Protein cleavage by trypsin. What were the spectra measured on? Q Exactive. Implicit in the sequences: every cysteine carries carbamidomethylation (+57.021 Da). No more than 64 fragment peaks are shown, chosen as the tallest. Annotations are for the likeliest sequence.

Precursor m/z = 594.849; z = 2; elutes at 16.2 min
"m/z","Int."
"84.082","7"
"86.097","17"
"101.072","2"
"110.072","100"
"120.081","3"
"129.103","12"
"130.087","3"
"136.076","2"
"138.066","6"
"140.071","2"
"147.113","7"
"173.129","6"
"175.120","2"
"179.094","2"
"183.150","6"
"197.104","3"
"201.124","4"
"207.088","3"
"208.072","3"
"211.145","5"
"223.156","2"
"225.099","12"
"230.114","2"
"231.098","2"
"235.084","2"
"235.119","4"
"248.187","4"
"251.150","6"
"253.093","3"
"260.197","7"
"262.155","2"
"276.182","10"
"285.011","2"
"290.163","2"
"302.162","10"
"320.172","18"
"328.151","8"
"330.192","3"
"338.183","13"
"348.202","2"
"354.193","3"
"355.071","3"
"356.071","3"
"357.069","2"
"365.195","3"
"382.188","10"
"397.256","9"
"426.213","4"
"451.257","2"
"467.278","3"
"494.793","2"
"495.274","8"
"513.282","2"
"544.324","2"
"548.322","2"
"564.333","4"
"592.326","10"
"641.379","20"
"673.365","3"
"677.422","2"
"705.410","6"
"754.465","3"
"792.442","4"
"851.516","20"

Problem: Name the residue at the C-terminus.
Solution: Lysine, i.e. K.

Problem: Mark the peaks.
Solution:
- 147.113: y(1)+
- 260.197: y(2)+
- 397.256: y(3)+
- 544.324: y(4)+
- 641.379: y(5)+
- 754.465: y(6)+
- 851.516: y(7)+
- 494.793: y(8)++
- 201.124: b(2)+
- 338.183: b(3)+
- 548.322: b(5)+
- 792.442: b(7)+
- 129.103: y(1)-H2O+
- 130.087: y(1)-NH3+
- 320.172: b(3)-H2O+
- 173.129: a(2)+
- 183.150: int(PL-CO)
- 197.104: int(SH-CO)
- 207.088: int(SH-H2O)
- 211.145: int(PL)
- 223.156: int(HL-CO)
- 225.099: int(SH)
- 235.119: int(HP)
- 251.150: int(HL)
- 348.202: int(HPL)
- 382.188: int(PFH)
- 495.274: int(LPFH)
- 592.326: int(PLPFH)
- 705.410: int(PLPFHL)
- 84.082: imm. K-NH3
- 86.097: imm. L/I
- 110.072: imm. H
- 120.081: imm. F

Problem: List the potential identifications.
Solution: ISHPLPFHLK, 99%

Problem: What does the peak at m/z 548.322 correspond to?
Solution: Assignment for m/z 548.322: b(5)+, i.e. the first 5 residues (ISHPL), charge 1+.